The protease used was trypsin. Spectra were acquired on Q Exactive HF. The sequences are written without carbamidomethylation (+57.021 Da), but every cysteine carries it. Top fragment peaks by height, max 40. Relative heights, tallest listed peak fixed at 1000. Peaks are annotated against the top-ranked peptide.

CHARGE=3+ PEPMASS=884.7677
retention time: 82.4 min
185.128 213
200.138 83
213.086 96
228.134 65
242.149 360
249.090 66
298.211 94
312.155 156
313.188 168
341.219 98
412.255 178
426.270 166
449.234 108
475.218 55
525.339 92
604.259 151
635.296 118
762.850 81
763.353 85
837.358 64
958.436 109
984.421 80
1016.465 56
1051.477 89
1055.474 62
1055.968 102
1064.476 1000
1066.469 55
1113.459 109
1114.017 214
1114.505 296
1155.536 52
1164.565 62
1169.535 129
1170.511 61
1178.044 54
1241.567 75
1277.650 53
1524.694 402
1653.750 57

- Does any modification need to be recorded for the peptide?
  No, none to report.

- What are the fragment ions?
  y4: 449.23
y6 +AD: 635.30
y8 +SD: 837.36
y9 +F: 984.42
y10 +E: 1113.46
y11 +K: 1241.57
y13 +PW: 1524.69
y13++: 762.85
y14 +E: 1653.75
y16++ +VY: 958.44
y18++ +PD: 1064.48
y19++ +V: 1114.02
y20++ +Q: 1178.04
b2 +LA: 185.13
b3 +I: 298.21
b4 +Q: 426.27
b5 +V: 525.34
y18-H2O++: 1055.47
y18-NH3++: 1055.97
y20-NH3++: 1169.54
int QV-CO: 200.14
int PD: 213.09
int QV: 228.13
int IQ: 242.15
int VPD: 312.16
int AIQ: 313.19
int IQV: 341.22
int AIQV: 412.26
int PDVY: 475.22
int PDVYE: 604.26
y13++ M+1: 763.35

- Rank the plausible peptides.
  LAIQVPDVYEPWKEFSDADNSTK
Assignment confidence: 0.99

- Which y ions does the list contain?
  y4, y6, y8, y9, y10, y11, y13, y14, y16, y18, y19 and y20.